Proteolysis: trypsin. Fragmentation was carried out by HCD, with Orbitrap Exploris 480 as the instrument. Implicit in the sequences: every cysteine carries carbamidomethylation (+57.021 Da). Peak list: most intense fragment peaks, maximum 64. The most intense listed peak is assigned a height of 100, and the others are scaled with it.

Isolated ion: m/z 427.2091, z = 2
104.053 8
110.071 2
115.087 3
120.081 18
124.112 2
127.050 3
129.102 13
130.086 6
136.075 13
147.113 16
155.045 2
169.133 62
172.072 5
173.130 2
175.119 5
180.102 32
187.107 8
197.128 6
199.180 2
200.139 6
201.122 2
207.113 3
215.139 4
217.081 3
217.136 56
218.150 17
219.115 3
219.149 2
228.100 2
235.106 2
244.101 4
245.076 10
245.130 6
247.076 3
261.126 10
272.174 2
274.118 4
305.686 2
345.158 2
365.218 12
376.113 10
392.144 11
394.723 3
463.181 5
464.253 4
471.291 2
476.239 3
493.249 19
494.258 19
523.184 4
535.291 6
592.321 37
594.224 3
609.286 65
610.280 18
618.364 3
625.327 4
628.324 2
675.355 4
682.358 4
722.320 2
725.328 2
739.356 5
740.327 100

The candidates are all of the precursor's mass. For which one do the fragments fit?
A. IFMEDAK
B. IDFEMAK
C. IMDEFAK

C: IMDEFAK.

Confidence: 99%
Peaks accounted for: 104.05 -> M immonium, 120.08 -> F immonium, 129.10 -> y1-H2O, 130.09 -> y1-NH3, 147.11 -> y1, 200.14 -> y2-H2O, 201.12 -> y2-NH3, 217.08 -> internal DE-CO, 217.14 -> a2, 218.15 -> y2, 219.12 -> internal FA, 245.08 -> internal DE, 245.13 -> b2, 247.08 -> internal MD, 365.22 -> y3, 392.14 -> internal DEF, 463.18 -> internal DEFA, 494.26 -> y4, 523.18 -> internal MDEF, 609.29 -> y5, 722.32 -> y6-H2O, 740.33 -> y6